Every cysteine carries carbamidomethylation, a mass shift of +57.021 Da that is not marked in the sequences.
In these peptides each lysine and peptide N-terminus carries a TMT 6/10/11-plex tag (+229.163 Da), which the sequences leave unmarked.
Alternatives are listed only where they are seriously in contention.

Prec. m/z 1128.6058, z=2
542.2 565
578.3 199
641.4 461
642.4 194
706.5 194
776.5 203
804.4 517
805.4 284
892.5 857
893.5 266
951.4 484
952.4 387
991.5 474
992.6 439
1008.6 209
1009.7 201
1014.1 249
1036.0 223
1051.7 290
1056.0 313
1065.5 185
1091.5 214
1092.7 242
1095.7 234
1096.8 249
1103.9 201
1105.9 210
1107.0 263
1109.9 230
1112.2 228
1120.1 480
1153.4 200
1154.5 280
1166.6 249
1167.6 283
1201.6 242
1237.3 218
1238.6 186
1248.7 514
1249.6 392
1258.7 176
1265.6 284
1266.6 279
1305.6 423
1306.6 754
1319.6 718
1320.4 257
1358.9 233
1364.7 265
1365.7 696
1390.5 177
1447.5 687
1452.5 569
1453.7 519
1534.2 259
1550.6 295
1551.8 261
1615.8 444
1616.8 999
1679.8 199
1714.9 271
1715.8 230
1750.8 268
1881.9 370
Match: PSQVYFGGTVVGEQAMK, high
Elemental formula: C96[13C]8H164N22[15N]2O29S
Theoretical neutral mass: 2255.2026 Da
Mass error: -2.5 ppm
Intensity explained: 41%
Bond coverage: 11 of 16
Protein: Integrin alpha-6 (ITGA6, P23229)
Organism: Homo sapiens
Precursor neutral mass: 2255.197 Da
Stretches of unproven order: P1-Q3, G12-E13, A15-K17
Peaks accounted for: b3 542.2; y3 578.3; b4 641.4; b4 isotope 642.4; y4 706.5; a5 776.5; b5 804.4; b5 isotope 805.4; y6 892.5; y6 isotope 893.5; b6 951.4; y7 991.5; b7 1008.6; b8 1065.5; b9 1166.6; y10 1248.7; y10 isotope 1249.6; b10 1265.6; b10 isotope 1266.6; y11 1305.6; b11 1364.7; b13 1550.6; b13 isotope 1551.8; y13 1615.8; y14 1714.9; y14 isotope 1715.8

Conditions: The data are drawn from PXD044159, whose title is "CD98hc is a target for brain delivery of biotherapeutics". This sample is of Homo sapiens origin. Protease: trypsin. Spectra were acquired by CID fragmentation; the instrument was Orbitrap Fusion. Fragments were measured at unit resolution, so match them within 0.5 m/z.